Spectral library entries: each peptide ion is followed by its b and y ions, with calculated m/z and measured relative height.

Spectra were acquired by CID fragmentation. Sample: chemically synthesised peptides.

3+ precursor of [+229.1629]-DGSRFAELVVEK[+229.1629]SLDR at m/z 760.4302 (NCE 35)
1053.086, 100 b15++
708.917, 15 y10++
644.395, 13 y9++
968.047, 11 y15++
424.264, 7 y5++
496.754, 6 b7++
602.830, 6 b9++
744.435, 5 y11++
345.197, 4 b1
716.885, 4 b11++
817.969, 4 y12++
992.500, 4 b7
538.319, 3 y7++
553.296, 3 b8++
847.520, 3 y5
895.514, 3 b12++
976.562, 3 y6
995.572, 3 b14++
1075.631, 3 y7
489.251, 2 b3
490.262, 2 y4
652.364, 2 b10++
939.536, 2 y14++
1287.783, 2 y9
1432.763, 2 b11
323.180, 1 b4++
587.853, 1 y8++
863.457, 1 b6
896.020, 1 y13++
1174.699, 1 y8
1204.652, 1 b9

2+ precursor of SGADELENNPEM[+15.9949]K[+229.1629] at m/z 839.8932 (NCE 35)
749.406, 100 y4
977.492, 31 y6
863.449, 27 y5
1106.535, 21 y7
930.380, 18 b9
376.276, 14 y1
816.337, 11 b8
523.311, 8 y2
702.294, 8 b7
796.377, 8 y12++
573.251, 6 b6
1219.619, 6 y8
1303.511, 6 b12
732.348, 5 y10++
610.313, 4 y8++
652.354, 4 y3
674.834, 4 y9++
331.125, 3 b4
460.167, 3 b5
767.866, 3 y11++
553.771, 1 y7++
1027.433, 1 b10
1156.475, 1 b11

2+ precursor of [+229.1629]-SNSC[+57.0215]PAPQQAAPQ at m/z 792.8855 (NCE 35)
1341.642, 100 b11
244.129, 30 y2
739.373, 27 y7
846.398, 25 b6
775.361, 23 b5
1270.605, 17 b10
678.308, 14 b4
907.463, 9 y9
315.166, 8 y3
1199.568, 4 b9
386.203, 2 y4
431.245, 2 b2
514.262, 2 y5
518.277, 2 b3
642.321, 2 y6
810.410, 2 y8
1071.509, 2 b8
1067.494, 1 y10

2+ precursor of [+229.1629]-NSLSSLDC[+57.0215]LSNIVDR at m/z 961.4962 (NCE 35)
976.488, 100 y8
946.504, 73 b7
1378.663, 36 y12
1747.873, 31 b14
718.393, 27 b5
544.329, 25 b3
431.245, 24 b2
1091.515, 22 y9
631.361, 21 b4
1291.631, 18 y11
831.477, 17 b6
703.373, 15 y6
1106.535, 13 b8
344.213, 12 b1
1219.619, 12 b9
1204.599, 11 y10
1420.694, 10 b11
1578.779, 10 y14
816.457, 8 y7
1491.747, 8 y13
546.261, 7 y9++
1306.651, 7 b10
1533.778, 7 b12
616.341, 6 y5
389.214, 5 y3
502.298, 5 y4
1632.846, 4 b13
602.803, 2 y10++
646.319, 2 y11++
290.146, 1 y2
488.748, 1 y8++
689.835, 1 y12++
746.377, 1 y13++
789.893, 1 y14++

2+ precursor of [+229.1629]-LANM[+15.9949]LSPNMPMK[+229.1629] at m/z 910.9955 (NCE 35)
946.505, 100 y6
604.369, 83 y3
739.872, 68 y11++
875.486, 64 b6
1033.537, 47 y7
376.276, 30 y1
788.454, 29 b5
1217.622, 29 b9
528.334, 20 b3
735.409, 19 y4
1146.621, 19 y8
343.254, 15 b1
675.370, 15 b4
849.452, 13 y5
414.291, 10 b2
1086.582, 10 b8
1445.715, 8 b11
1478.737, 7 y11
1407.700, 6 y10
1293.657, 5 y9
507.316, 4 y2
473.756, 2 y6++
647.332, 2 y9++
517.272, 1 y7++
704.353, 1 y10++
972.539, 1 b7
1314.675, 1 b10

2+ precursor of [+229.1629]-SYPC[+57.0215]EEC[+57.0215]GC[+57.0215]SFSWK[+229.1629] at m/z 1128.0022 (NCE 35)
1775.739, 100 y12
480.266, 52 b2
1260.570, 51 y8
1100.540, 42 y7
866.392, 40 b5
995.434, 36 b6
1389.613, 34 y9
649.387, 31 y3
883.488, 27 y5
376.276, 26 y1
796.456, 23 y4
888.373, 23 y12++
562.355, 21 y2
969.905, 20 y13++
1518.656, 18 y10
1372.517, 17 b9
1043.518, 16 y6
1459.549, 14 b10
1606.617, 14 b11
1938.802, 14 y13
1155.465, 13 b7
1879.729, 11 b13
1693.649, 9 b12
1212.486, 8 b8
317.202, 7 b1
737.349, 7 b4
630.789, 5 y8++
1678.686, 5 y11
839.847, 4 y11++
577.318, 3 b3

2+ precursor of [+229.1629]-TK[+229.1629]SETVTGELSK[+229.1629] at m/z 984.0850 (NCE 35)
863.504, 100 y6
904.550, 98 b4
962.572, 96 y7
1391.778, 94 b9
576.392, 78 y3
1063.620, 71 y8
762.456, 60 y5
463.308, 59 y2
1104.667, 59 b6
1279.694, 59 y10
818.980, 56 y11++
1005.598, 45 b5
1504.862, 41 b10
696.393, 40 b9++
376.276, 39 y1
688.476, 37 b2
1205.714, 32 b7
1591.894, 28 b11
775.508, 25 b3
1192.662, 23 y9
1262.736, 21 b8
752.935, 18 b10++
705.434, 16 y4
796.451, 15 b11++
1636.952, 13 y11
552.837, 7 b6++
631.871, 7 b8++
331.218, 6 b1
603.361, 5 b7++
640.351, 1 y10++

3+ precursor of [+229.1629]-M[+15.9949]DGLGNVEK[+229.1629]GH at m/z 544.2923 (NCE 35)
738.400, 100 b10++
709.889, 65 b9++
570.356, 47 y3
699.399, 35 y4
399.737, 24 y5++
833.402, 24 b6
285.682, 18 y3++
492.233, 18 b2
662.338, 18 b4
213.098, 12 y2
350.203, 12 y4++
456.759, 12 y6++
485.269, 12 y7++
719.360, 12 b5
932.471, 12 b7
549.254, 6 b3

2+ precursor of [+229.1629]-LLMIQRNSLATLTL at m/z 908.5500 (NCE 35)
843.003, 100 b13++
735.937, 66 b11++
792.479, 55 b12++
685.413, 22 b10++
828.521, 15 b5
700.463, 12 b4
587.379, 9 b3
593.352, 9 b8++
456.338, 8 b2
649.894, 8 b9++
1229.721, 8 y11
1369.819, 8 b10
1470.866, 8 b11
1473.846, 8 y13
737.427, 7 y13++
1116.637, 7 y10
1298.782, 7 b9
1360.762, 7 y12
832.477, 6 y8
343.254, 5 b1
718.435, 4 y7
988.579, 4 y9
1098.666, 4 b7
984.623, 3 b6
1185.698, 3 b8
549.836, 2 b7++
615.364, 2 y11++
680.884, 2 y12++
1583.950, 2 b12
518.318, 1 y5
631.403, 1 y6

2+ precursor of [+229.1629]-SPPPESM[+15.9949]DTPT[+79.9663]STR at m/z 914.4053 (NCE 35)
707.781, 100 y12++
1086.497, 87 b8
742.313, 51 y6
756.308, 49 y13++
1511.608, 49 y13
317.202, 37 b1
824.435, 32 b6
857.340, 32 y7
1187.545, 28 b9
363.199, 22 y3
737.403, 20 b5
1414.556, 17 y12
1091.407, 12 y9
544.213, 10 y4
641.265, 10 y5
659.255, 6 y11++
971.471, 4 b7
1004.375, 4 y8
1317.503, 4 y11
414.255, 3 b2
610.729, 3 y10++
1465.612, 3 b11
1220.450, 2 y10
1653.692, 2 b13
276.167, 1 y2
502.691, 1 y8++
511.308, 1 b3
608.361, 1 b4
1284.598, 1 b10